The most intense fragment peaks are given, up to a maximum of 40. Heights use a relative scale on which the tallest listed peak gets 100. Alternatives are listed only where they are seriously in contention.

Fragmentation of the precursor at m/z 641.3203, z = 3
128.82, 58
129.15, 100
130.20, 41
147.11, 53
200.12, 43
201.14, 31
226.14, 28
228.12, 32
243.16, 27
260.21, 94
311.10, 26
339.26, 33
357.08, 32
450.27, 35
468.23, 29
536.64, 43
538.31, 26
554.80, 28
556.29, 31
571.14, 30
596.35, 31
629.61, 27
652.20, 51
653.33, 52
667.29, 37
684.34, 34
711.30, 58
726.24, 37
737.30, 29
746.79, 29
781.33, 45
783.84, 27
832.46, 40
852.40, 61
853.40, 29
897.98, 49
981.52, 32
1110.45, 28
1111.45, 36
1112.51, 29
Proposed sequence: KNLEQAKEEAENYDLK (secure, 99%)
Formula: C82H132N22O31
Share of listed intensity explained: 45%
Backbone bonds with an ion: 10 of 15
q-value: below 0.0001
Protein: Mo-dependent nitrogenase-like (Tery_4114, Q10XA2)
Location: 119-134
Organism: Trichodesmium erythraeum
Stretches of unproven order: K1-L3, E4-A6, Y13-D14
Annotated peaks:
129.15  y1-H2O
147.11  y1
226.14  b2-NH3
260.21  y2
468.23  b4-NH3
538.31  y4
571.14  b10²⁺
652.20  y5
667.29  b6-NH3
684.34  b6
781.33  y6
783.84  y13²⁺
852.40  y7
853.40  y7 isotope
981.52  y8
1110.45  y9

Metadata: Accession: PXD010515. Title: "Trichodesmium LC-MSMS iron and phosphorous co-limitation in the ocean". This one is from Trichodesmium erythraeum IMS101. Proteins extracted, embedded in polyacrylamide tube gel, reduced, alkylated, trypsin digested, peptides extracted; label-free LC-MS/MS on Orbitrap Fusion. Recorded for this sample: strain: IMS101. The digesting enzyme was trypsin. These spectra were measured on Orbitrap Fusion. MS2 resolution: low (0.5 m/z tolerance).